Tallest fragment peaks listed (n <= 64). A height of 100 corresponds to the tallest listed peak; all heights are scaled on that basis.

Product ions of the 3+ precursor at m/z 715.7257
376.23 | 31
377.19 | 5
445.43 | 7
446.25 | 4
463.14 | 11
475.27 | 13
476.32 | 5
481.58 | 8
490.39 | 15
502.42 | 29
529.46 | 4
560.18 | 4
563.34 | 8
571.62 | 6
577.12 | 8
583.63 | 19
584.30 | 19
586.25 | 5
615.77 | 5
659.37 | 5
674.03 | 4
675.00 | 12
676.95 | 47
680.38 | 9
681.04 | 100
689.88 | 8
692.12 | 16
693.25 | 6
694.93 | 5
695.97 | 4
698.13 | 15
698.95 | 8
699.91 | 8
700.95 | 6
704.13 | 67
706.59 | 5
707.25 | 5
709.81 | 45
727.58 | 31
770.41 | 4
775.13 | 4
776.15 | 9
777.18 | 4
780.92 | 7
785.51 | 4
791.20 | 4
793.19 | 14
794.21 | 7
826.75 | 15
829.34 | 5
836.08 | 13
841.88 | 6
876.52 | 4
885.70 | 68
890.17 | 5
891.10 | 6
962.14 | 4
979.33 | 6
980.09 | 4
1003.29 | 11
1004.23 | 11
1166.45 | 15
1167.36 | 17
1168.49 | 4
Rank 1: [TMT6plex]-VLGYEVLYWTDNSK[TMT6plex] 0.99
Modified residues: a TMT 6/10/11-plex tag on the N-terminus and a TMT 6/10/11-plex tag on K14 | Molecular formula: C95[13C]8H155N19[15N]2O28 | Calculated monoisotopic mass: 2144.1560 Da | Intensity explained: 48% | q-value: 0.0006 | Source protein: Contactin-6 (Cntn6, Q9JMB8) | Position in protein: 835-848 | Neutral mass: 2144.155 Da | Residues whose order the peaks leave open: V1-E5, V6-L7
Peak annotations: 376.23 y1 +K[TMT6plex]; 463.14 y2 +S; 577.12 y3 +N; 692.12 y4 +D; 793.19 y5 +T; 979.33 y6 +W; 490.39 y6++; 571.62 y7++ +Y; 791.20 b5; 1003.29 b7 +VL; 502.42 b7++; 1166.45 b8 +Y; 584.30 b8++; 676.95 b9++ +W; 727.58 b10++ +T; 841.88 b12++ +DN; 885.70 b13++ +S; 560.18 y3-NH3; 776.15 y5-NH3 or b11-H2O++; 709.81 precursor-H2O+++; 377.19 y1 isotope; 693.25 y4 isotope; 794.21 y5 isotope

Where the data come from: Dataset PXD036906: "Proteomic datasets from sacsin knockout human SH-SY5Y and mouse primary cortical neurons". The sample was obtained from Mus musculus. Proteolysis: trypsin. Fragmentation | CID. Fragments were measured at unit resolution, so match them within 0.5 m/z.